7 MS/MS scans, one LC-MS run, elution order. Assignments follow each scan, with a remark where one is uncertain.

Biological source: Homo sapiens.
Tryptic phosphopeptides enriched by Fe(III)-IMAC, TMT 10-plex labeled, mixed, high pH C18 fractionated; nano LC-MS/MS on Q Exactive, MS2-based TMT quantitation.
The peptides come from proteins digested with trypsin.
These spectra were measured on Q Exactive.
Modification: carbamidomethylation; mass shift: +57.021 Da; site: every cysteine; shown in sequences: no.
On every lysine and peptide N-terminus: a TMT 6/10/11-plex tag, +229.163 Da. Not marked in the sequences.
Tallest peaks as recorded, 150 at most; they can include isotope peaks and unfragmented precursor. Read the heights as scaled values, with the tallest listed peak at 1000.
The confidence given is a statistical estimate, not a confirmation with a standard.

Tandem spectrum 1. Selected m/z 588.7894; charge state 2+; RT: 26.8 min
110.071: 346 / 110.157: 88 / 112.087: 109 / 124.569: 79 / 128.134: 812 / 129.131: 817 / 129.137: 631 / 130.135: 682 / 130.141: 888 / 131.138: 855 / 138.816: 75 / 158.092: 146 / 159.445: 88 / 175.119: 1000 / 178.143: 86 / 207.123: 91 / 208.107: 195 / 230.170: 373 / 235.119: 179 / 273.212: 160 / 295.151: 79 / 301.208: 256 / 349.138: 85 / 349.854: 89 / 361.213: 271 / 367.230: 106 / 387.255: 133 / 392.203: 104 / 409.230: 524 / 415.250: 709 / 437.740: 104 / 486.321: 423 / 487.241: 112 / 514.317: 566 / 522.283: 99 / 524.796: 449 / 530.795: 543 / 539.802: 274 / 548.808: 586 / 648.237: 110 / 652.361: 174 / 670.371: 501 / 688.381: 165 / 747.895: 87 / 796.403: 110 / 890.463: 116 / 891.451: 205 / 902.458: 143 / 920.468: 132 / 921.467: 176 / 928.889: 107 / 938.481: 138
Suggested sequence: ANVSS[Phospho]PHR (high, 95%); or ANVS[Phospho]SPHR (very low, 5%)
The doubt is over which residue is modified.
Protein match: Proteasome inhibitor PI31 subunit (PSMF1, Q92530)
Location: 149-156
Peak assignments, taking the likeliest candidate: 110.071 -> Imm-H, 112.087 -> Imm-R-NH3, 128.134 -> reporter, 129.131 -> reporter, 129.137 -> reporter, 130.135 -> reporter, 130.141 -> reporter, 131.138 -> reporter, 158.092 -> y1-NH3, 175.119 -> y1, 207.123 -> internal-PH-CO, 230.170 -> tag ion, 235.119 -> internal-PH, 273.212 -> a1, 295.151 -> y2-NH3, 301.208 -> b1, 387.255 -> a2, 392.203 -> y3-NH3, 409.230 -> y3, 415.250 -> b2, 486.321 -> a3, 514.317 -> b3, 539.802 -> precursor-H3PO4^2, 670.371 -> b5-H3PO4

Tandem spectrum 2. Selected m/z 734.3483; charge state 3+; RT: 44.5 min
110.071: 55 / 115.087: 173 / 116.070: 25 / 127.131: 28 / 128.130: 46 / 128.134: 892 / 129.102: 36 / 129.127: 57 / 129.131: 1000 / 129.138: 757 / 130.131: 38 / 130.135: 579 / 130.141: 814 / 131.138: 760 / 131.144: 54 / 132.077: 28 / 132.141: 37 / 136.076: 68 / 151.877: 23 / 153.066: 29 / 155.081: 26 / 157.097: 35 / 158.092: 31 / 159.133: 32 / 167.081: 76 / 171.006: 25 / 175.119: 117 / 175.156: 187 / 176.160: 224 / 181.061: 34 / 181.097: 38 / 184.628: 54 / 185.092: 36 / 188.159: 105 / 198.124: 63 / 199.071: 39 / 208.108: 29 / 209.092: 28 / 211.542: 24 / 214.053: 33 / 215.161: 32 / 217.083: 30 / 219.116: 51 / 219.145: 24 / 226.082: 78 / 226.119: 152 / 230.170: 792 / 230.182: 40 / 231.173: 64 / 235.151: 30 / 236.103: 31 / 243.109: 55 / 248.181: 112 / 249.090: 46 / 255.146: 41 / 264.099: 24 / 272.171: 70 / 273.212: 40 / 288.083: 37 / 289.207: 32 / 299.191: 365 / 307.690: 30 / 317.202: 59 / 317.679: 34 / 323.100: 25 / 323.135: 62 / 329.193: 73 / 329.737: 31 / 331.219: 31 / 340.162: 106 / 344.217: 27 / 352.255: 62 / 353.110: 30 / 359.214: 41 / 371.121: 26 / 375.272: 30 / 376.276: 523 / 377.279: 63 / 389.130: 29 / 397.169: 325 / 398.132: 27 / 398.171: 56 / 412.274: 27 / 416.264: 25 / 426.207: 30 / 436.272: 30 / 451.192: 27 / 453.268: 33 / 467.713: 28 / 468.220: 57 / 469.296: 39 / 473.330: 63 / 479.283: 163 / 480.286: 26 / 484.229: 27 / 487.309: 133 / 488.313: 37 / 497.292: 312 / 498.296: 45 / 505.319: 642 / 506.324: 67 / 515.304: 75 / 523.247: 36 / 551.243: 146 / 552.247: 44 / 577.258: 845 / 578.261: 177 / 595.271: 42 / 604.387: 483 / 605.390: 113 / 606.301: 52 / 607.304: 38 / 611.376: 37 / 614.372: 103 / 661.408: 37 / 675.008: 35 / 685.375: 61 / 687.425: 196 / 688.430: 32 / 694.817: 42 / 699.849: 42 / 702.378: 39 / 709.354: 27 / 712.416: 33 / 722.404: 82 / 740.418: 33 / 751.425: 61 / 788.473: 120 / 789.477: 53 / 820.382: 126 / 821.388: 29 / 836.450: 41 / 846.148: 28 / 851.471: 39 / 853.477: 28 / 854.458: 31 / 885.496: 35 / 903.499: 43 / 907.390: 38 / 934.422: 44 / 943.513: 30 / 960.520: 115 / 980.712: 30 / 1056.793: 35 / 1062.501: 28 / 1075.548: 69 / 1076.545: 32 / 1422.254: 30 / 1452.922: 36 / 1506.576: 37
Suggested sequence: S[Phospho]PTPQNQDGDTM[Oxidation]VEK (high, 95%); or SPT[Phospho]PQNQDGDTM[Oxidation]VEK (very low, 5%)
The doubt is over which residue is modified.
Protein match: Protein Aster-B (GRAMD1B, Q3KR37)
Location: 30-44
Peak assignments, taking the likeliest candidate: 127.131 -> reporter, 128.130 -> reporter, 128.134 -> reporter, 129.127 -> reporter, 129.131 -> reporter, 129.138 -> reporter, 130.131 -> reporter, 130.135 -> reporter, 130.141 -> reporter, 131.138 -> reporter, 131.144 -> reporter, 132.141 -> reporter M+1, 230.170 -> tag ion, 231.173 -> tag ion M+1, 288.083 -> internal-DGD, 340.162 -> internal-PQN, 376.276 -> y1, 377.279 -> y1 M+1, 389.130 -> internal-DGDT, 397.169 -> b1, 398.171 -> b1 M+1, 468.220 -> internal-PQNQ, 487.309 -> y2-H2O, 488.313 -> y2-H2O M+1, 497.292 -> b3-H3PO4, 498.296 -> b3-H3PO4 M+1, 505.319 -> y2, 506.324 -> y2 M+1, 577.258 -> b3-H2O, 578.261 -> b3-H2O M+1, 595.271 -> b3, 604.387 -> y3, 605.390 -> y3 M+1, 687.425 -> y4-CH4SO, 688.430 -> y4-CH4SO M+1, 722.404 -> b5-H3PO4, 751.425 -> y4, 788.473 -> y5-CH4SO, 789.477 -> y5-CH4SO M+1, 820.382 -> b5, 821.388 -> b5 M+1, 836.450 -> b6-H3PO4, 903.499 -> y6-CH4SO, 934.422 -> b6, 960.520 -> y7-CH4SO, 1075.548 -> y8-CH4SO, 1076.545 -> y8-CH4SO M+1

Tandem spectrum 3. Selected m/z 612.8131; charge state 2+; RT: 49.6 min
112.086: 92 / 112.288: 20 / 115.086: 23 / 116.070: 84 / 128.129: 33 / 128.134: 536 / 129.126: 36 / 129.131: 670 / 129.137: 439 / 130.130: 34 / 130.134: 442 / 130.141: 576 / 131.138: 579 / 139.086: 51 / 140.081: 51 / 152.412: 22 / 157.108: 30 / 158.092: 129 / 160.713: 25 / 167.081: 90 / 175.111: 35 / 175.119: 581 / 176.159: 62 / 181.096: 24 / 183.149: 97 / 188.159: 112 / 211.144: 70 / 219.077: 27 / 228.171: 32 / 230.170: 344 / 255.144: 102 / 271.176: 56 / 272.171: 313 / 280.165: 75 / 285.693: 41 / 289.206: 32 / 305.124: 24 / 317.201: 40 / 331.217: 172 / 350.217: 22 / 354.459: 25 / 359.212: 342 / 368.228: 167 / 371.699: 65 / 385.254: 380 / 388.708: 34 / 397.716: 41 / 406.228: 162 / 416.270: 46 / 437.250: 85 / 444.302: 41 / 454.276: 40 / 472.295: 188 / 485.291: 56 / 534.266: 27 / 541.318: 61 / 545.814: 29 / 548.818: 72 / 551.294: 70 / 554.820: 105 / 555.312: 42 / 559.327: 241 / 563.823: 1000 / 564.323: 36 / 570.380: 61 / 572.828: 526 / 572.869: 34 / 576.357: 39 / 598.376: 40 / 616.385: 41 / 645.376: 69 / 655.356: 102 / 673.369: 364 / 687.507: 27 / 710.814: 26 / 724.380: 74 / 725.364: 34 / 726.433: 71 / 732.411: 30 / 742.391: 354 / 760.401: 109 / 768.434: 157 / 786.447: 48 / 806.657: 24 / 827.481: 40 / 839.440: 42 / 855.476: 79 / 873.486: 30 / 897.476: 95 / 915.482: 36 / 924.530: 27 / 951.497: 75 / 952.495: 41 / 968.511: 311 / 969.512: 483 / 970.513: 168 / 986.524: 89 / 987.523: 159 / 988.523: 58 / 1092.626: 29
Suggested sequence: ELSNS[Phospho]PLR (very high, 99%)
Protein match: Serine/arginine repetitive matrix protein 2 (SRRM2, Q9UQ35)
Location: 1316-1323
Peak assignments: 112.086 -> Imm-R-NH3, 128.129 -> reporter, 128.134 -> reporter, 129.126 -> reporter, 129.131 -> reporter, 129.137 -> reporter, 130.130 -> reporter, 130.134 -> reporter, 130.141 -> reporter, 131.138 -> reporter, 157.108 -> y1-H2O, 158.092 -> y1-NH3, 175.119 -> y1, 183.149 -> internal-PL-CO, 211.144 -> internal-PL, 230.170 -> tag ion, 271.176 -> y2-NH3, 331.217 -> a1, 359.212 -> b1, 368.228 -> y3-NH3, 385.254 -> y3, 444.302 -> a2, 454.276 -> y4-H3PO4, 472.295 -> b2, 541.318 -> b3-H2O, 559.327 -> b3, 563.823 -> precursor-H3PO4^2, 564.323 -> precursor-H3PO4^2 M+1, 645.376 -> a4, 655.356 -> b4-H2O, 673.369 -> b4, 742.391 -> b5-H3PO4, 768.434 -> y7-H3PO4, 839.440 -> b6-H3PO4

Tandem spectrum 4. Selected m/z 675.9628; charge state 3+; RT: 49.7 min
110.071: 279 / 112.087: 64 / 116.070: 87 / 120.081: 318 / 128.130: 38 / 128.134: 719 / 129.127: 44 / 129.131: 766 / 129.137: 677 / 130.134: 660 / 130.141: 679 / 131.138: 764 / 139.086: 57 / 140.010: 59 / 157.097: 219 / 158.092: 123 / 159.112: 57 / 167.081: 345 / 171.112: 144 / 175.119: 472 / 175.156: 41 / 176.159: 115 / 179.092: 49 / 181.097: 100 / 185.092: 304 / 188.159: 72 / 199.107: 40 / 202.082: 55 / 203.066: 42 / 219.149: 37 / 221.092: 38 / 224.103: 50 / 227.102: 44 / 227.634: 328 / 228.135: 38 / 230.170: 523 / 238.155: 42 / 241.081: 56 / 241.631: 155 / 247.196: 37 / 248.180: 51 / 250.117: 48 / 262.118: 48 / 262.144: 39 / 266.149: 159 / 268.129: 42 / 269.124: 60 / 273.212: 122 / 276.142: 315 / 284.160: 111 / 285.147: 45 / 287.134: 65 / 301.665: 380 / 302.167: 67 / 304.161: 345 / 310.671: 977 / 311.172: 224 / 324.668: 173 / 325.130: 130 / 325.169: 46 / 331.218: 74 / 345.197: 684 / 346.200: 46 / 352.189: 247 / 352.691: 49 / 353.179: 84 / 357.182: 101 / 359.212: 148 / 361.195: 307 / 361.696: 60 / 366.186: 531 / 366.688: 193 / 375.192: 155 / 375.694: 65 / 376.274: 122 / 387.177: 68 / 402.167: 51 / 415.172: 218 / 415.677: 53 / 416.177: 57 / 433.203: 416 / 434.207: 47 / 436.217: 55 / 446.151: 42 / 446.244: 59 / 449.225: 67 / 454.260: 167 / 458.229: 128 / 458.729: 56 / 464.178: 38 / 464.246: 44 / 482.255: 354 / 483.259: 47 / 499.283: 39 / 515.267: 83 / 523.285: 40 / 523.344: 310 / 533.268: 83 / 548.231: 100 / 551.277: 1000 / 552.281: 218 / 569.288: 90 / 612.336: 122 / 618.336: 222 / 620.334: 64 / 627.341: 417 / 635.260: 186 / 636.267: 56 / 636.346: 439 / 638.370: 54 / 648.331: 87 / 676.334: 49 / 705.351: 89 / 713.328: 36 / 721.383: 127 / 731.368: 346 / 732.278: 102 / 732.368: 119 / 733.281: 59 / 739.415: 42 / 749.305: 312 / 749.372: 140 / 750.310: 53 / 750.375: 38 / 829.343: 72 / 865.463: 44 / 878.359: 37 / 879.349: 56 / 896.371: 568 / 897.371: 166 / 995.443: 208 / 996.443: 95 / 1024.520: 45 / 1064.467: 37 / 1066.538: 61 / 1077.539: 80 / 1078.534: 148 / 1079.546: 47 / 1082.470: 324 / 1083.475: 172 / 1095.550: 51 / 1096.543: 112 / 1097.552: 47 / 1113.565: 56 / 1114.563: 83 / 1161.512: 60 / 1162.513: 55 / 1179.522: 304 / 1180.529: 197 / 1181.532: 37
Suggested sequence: DHS[Phospho]PTPSVFNSDEER (high, 95%)
Protein match: Pre-mRNA 3'-end-processing factor FIP1 (FIP1L1, Q6UN15)
Location: 490-504
Peak assignments: 110.071 -> Imm-H, 112.087 -> Imm-R-NH3, 120.081 -> Imm-F, 128.130 -> reporter, 128.134 -> reporter, 129.127 -> reporter, 129.131 -> reporter, 129.137 -> reporter, 130.134 -> reporter, 130.141 -> reporter, 131.138 -> reporter, 157.097 -> internal-PS-CO, 158.092 -> y1-NH3, 167.081 -> internal-PS-H2O, 171.112 -> internal-PT-CO, 175.119 -> y1, 181.097 -> internal-PT-H2O, 185.092 -> internal-PS, 199.107 -> internal-PT, 202.082 -> internal-NS, 203.066 -> internal-SD, 230.170 -> tag ion, 241.631 -> b2^2, 262.118 -> internal-FN, 266.149 -> internal-PSV-H2O, 276.142 -> b3-H3PO4^2, 284.160 -> internal-PSV, 287.134 -> y2-NH3, 304.161 -> y2, 324.668 -> b4-H3PO4^2, 325.130 -> b3^2, 325.169 -> b4-H3PO4^2 M+1, 345.197 -> b1, 346.200 -> b1 M+1, 375.192 -> b5-H3PO4^2, 375.694 -> b5-H3PO4^2 M+1, 415.172 -> b5-H2O^2, 415.677 -> b5-H2O^2 M+1, 416.177 -> b5-H2O^2 M+2, 433.203 -> y3, 434.207 -> y3 M+1, 446.151 -> internal-NSDE, 454.260 -> a2, 464.178 -> internal-FNSD, 464.246 -> b2-H2O, 482.255 -> b2, 483.259 -> b2 M+1, 548.231 -> y4, 551.277 -> b3-H3PO4, 552.281 -> b3-H3PO4 M+1, 635.260 -> y5, 636.267 -> y5 M+1, 648.331 -> b4-H3PO4, 732.278 -> y6-NH3, 733.281 -> y6-NH3 M+1, 749.305 -> y6, 749.372 -> b5-H3PO4, 750.310 -> y6 M+1, 750.375 -> b5-H3PO4 M+1, 829.343 -> b5-H2O, 878.359 -> y7-H2O, 879.349 -> y7-NH3, 896.371 -> y7, 897.371 -> y7 M+1, 995.443 -> y8, 996.443 -> y8 M+1, 1064.467 -> y9-H2O, 1082.470 -> y9, 1083.475 -> y9 M+1, 1161.512 -> y10-H2O, 1162.513 -> y10-H2O M+1, 1179.522 -> y10, 1180.529 -> y10 M+1, 1181.532 -> y10 M+2

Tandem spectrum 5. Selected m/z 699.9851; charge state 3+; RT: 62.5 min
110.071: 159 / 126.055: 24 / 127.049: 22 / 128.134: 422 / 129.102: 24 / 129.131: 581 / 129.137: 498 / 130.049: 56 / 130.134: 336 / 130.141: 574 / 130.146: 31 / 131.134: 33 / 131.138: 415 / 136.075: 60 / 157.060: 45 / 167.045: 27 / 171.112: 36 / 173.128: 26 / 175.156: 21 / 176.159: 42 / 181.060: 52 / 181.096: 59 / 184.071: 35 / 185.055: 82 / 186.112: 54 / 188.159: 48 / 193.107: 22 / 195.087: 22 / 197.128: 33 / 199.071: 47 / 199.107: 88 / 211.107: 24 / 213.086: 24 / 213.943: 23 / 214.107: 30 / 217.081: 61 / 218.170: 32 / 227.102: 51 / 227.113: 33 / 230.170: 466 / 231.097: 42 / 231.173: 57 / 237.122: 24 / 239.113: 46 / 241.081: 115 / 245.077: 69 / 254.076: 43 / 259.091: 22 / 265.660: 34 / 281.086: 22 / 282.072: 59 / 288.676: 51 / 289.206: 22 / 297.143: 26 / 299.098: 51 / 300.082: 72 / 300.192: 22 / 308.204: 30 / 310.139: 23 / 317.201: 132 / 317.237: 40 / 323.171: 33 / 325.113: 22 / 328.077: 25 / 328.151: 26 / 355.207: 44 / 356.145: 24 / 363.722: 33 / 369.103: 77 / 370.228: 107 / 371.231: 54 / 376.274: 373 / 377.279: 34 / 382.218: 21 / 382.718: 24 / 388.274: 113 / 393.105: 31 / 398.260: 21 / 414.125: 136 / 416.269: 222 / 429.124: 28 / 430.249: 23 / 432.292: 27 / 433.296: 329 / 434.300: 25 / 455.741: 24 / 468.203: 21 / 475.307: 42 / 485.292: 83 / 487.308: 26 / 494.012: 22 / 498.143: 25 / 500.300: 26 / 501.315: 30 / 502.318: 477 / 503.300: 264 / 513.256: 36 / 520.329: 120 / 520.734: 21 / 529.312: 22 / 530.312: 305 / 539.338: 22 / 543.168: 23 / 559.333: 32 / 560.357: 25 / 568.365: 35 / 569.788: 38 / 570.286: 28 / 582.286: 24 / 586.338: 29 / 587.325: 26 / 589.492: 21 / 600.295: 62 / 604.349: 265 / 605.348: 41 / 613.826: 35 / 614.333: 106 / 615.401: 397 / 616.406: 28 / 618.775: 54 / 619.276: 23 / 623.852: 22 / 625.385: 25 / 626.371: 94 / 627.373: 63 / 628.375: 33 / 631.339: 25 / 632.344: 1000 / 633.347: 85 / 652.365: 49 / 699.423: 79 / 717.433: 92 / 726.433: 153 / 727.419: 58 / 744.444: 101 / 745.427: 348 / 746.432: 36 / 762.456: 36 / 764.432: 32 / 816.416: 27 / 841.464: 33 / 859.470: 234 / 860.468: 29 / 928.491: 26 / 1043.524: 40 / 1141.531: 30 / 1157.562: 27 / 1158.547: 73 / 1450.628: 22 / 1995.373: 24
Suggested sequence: SVSEINS[Phospho]DDELS[Phospho]GK (very high, 99%)
Protein match: TATA element modulatory factor (TMF1, P82094)
Location: 338-351
Peak assignments: 128.134 -> reporter, 129.131 -> reporter, 129.137 -> reporter, 130.134 -> reporter, 130.141 -> reporter, 130.146 -> reporter, 131.134 -> reporter, 131.138 -> reporter, 199.071 -> internal-SE-H2O, 217.081 -> internal-SE, 230.170 -> tag ion, 231.173 -> tag ion M+1, 245.077 -> internal-DE, 289.206 -> a1, 308.204 -> y4-H3PO4^2, 317.201 -> b1, 376.274 -> y1, 377.279 -> y1 M+1, 388.274 -> a2, 398.260 -> b2-H2O, 416.269 -> b2, 433.296 -> y2, 434.300 -> y2 M+1, 475.307 -> a3, 485.292 -> b3-H2O, 502.318 -> y3-H3PO4, 503.300 -> b3, 582.286 -> y3-H2O, 600.295 -> y3, 604.349 -> a4, 605.348 -> a4 M+1, 614.333 -> b4-H2O, 615.401 -> y4-H3PO4, 616.406 -> y4-H3PO4 M+1, 632.344 -> b4, 633.347 -> b4 M+1, 717.433 -> a5, 727.419 -> b5-H2O, 744.444 -> y5-H3PO4, 745.427 -> b5, 746.432 -> b5 M+1, 841.464 -> b6-H2O, 859.470 -> b6, 860.468 -> b6 M+1, 928.491 -> b7-H3PO4, 1043.524 -> b8-H3PO4, 1158.547 -> b9-H3PO4

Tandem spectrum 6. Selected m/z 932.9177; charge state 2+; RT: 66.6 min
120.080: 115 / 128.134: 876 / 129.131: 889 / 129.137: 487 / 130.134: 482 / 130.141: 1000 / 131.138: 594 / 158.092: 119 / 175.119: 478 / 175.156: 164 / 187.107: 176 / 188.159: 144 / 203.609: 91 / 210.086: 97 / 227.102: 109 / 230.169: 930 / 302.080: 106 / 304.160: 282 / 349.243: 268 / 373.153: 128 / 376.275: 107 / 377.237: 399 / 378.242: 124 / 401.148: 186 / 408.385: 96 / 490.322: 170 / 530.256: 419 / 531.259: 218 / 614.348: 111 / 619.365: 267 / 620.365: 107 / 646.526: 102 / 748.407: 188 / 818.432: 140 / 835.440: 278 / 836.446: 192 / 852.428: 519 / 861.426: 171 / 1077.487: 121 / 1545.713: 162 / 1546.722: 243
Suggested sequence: FLEESVSM[Oxidation]S[Phospho]PEER (moderate, 80%); or FLEESVS[Phospho]M[Oxidation]SPEER (very low, 15%)
The doubt is over which residue is modified.
Protein match: Ubiquitin carboxyl-terminal hydrolase isozyme L3 (UCHL3, P15374)
Location: 122-134
Peak assignments, taking the likeliest candidate: 120.080 -> Imm-F, 128.134 -> reporter, 129.131 -> reporter, 129.137 -> reporter, 130.134 -> reporter, 130.141 -> reporter, 131.138 -> reporter, 158.092 -> y1-NH3, 175.119 -> y1, 187.107 -> internal-SV, 227.102 -> internal-PE, 230.169 -> tag ion, 304.160 -> y2, 349.243 -> a1, 377.237 -> b1, 378.242 -> b1 M+1, 490.322 -> b2, 530.256 -> y4, 531.259 -> y4 M+1, 619.365 -> b3, 620.365 -> b3 M+1, 748.407 -> b4, 835.440 -> b5, 836.446 -> b5 M+1

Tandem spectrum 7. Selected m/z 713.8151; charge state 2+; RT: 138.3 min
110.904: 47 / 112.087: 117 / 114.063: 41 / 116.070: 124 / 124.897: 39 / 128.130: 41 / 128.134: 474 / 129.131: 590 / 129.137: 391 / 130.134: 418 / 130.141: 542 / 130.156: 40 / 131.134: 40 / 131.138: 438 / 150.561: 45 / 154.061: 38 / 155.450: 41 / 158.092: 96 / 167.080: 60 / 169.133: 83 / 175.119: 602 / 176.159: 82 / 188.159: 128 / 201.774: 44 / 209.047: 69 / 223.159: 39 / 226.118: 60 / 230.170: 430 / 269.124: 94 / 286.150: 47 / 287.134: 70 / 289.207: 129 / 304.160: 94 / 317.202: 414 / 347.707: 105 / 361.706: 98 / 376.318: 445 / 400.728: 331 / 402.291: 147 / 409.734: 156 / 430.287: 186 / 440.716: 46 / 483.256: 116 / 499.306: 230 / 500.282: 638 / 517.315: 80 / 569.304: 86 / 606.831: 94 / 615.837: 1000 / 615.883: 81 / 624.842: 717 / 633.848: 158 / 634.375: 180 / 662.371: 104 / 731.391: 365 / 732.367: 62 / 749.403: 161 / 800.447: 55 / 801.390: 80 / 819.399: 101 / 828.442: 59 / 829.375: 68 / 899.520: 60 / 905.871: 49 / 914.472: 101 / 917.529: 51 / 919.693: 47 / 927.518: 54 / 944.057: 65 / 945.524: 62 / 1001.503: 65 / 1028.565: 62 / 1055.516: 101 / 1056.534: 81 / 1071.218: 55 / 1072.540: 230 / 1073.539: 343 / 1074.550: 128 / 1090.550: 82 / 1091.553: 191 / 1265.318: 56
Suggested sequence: SLS[Phospho]YS[Phospho]PVER (very high, 98%)
Protein match: Serine/arginine repetitive matrix protein 2 (SRRM2, Q9UQ35)
Location: 2690-2698
Peak assignments: 112.087 -> Imm-R-NH3, 128.130 -> reporter, 128.134 -> reporter, 129.131 -> reporter, 129.137 -> reporter, 130.134 -> reporter, 130.141 -> reporter, 131.134 -> reporter, 131.138 -> reporter, 158.092 -> y1-NH3, 175.119 -> y1, 230.170 -> tag ion, 286.150 -> y2-H2O, 287.134 -> y2-NH3, 289.207 -> a1, 304.160 -> y2, 317.202 -> b1, 402.291 -> a2, 430.287 -> b2, 483.256 -> y4-NH3, 499.306 -> b3-H3PO4, 500.282 -> y4, 569.304 -> y5-H3PO4, 662.371 -> b4-H3PO4, 732.367 -> y6-H3PO4, 829.375 -> b5-H3PO4